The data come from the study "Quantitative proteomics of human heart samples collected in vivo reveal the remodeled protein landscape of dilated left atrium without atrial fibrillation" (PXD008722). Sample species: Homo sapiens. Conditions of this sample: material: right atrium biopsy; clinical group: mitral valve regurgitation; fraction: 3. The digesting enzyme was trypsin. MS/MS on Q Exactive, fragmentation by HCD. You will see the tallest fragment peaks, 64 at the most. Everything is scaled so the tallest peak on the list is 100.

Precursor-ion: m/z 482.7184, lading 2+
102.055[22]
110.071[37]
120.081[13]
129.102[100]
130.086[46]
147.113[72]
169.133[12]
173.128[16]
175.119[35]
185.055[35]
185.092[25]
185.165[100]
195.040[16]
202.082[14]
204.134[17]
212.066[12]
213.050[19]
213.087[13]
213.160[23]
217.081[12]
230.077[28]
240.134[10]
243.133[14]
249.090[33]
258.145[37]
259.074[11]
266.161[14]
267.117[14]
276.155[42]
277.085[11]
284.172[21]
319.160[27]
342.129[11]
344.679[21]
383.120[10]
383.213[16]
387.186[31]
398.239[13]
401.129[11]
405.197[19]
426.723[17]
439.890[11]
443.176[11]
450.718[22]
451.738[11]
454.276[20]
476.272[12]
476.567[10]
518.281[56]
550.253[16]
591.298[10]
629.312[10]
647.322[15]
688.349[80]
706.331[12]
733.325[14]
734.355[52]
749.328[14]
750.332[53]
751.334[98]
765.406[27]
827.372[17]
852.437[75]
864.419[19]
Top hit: DNSELEEK as its M+1 isotope
Est. probability: 90%
Next best: M(ox)EPDETVK - 5%
PTMs: none
Theoretical neutral mass: 962.4193 Da
Explained intensity: 34%
Order not shown by the fragments: D1-N2
Matched peaks (first sequence): imm E = 102.055, y1-H2O = 129.102, y1-NH3 = 130.086, y1 = 147.113, a2 = 202.082, b2-H2O = 212.066, b2-NH3 = 213.050, b2 = 230.077, y2-H2O = 258.145, y2 = 276.155, y3-H2O = 387.186, y3 = 405.197, y4 = 518.281, y5-H2O = 629.312, y5 = 647.322, y6 = 734.355